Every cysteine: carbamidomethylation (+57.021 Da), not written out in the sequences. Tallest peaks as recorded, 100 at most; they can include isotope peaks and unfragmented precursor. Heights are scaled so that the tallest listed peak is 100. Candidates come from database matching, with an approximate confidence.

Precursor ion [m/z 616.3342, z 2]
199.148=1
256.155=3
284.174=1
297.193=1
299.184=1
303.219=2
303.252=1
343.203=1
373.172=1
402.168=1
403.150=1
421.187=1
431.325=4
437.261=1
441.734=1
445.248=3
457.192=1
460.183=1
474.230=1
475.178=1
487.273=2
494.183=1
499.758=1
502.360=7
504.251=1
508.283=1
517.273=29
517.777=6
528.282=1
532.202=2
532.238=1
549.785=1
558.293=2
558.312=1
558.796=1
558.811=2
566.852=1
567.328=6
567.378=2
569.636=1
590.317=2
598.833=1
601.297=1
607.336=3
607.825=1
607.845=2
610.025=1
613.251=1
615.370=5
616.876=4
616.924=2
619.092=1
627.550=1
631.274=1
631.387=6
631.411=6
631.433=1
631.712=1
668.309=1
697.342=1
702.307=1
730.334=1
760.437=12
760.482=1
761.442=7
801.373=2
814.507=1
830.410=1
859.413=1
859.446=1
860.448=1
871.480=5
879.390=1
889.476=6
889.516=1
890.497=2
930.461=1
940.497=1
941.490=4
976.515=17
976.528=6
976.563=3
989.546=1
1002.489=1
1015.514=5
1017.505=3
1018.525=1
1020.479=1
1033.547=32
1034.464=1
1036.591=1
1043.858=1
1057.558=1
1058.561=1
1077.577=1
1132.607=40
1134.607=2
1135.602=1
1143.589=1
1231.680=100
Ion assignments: 303.219 -> y2 +KR, 502.360 -> y4 +AK, 631.387 -> y5 +E, 760.437 -> y6 +E, 889.476 -> y7 +E, 445.248 -> y7^2+, 976.515 -> y8 +S, 1033.547 -> y9 +G, 517.273 -> y9^2+, 1132.607 -> y10 +V, 199.148 -> b2 +VV, 343.203 -> b4 +GS, 601.297 -> b6 +EE, 730.334 -> b7 +E, 801.373 -> b8 +A, 1057.558 -> b10 +KK, 871.480 -> y7-H2O, 1015.514 -> y9-H2O, 558.293 -> y10-NH3^2+, 607.336 -> precursor-H2O^2+, 607.825 -> precursor-NH3^2+, 1231.680 -> precursor, 403.150 -> GSEE internal, 517.777 -> y9^2+ isotope, 558.796 -> y10-NH3^2+ isotope, 761.442 -> y6 isotope
Top hit: VVGSEEEAKKR
Confidence in the match: 99%
Other contenders: none in contention
Calculated mass: 1230.6568 Da
Precursor mass error: -2.4 ppm
Matched intensity: 73%
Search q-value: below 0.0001
Source protein: Multiple organellar RNA editing factor 2, chloroplastic (MORF2, O22793)
Position in protein: 115-125
Protein's organism: Arabidopsis thaliana

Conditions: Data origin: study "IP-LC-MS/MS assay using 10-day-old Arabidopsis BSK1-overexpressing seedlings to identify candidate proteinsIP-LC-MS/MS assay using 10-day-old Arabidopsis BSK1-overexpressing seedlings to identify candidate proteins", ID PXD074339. Species of origin: Arabidopsis thaliana. Sample conditions: material: seedlings; time: 10 days; extract: anti-GFP immunoprecipitation. The peptides result from digestion with trypsin. Instrument: timsTOF Pro, CID.